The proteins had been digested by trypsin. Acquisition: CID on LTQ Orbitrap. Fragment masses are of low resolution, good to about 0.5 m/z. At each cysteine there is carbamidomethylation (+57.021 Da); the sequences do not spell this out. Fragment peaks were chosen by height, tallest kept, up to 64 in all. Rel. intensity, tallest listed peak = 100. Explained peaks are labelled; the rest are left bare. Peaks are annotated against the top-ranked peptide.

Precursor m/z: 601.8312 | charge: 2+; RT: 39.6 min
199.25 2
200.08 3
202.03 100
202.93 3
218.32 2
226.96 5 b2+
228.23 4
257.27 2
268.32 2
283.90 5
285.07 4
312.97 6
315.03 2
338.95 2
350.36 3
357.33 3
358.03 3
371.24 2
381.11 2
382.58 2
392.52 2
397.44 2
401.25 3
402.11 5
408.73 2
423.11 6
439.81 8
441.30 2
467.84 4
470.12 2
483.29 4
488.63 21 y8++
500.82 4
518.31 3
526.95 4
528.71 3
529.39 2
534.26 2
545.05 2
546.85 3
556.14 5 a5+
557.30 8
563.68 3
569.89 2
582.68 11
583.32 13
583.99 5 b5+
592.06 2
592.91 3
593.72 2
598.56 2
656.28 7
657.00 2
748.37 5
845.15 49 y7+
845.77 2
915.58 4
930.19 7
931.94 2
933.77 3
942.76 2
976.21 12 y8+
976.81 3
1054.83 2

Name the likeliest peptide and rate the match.
LLMPEFPVEK (confidence 0.95)

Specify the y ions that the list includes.
y7 and y8.

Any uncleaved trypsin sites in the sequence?
None were missed.

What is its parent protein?
Branched-chain-amino-acid aminotransferase (C8U37_1301, A0A2T5I8S7), residues 99 to 108.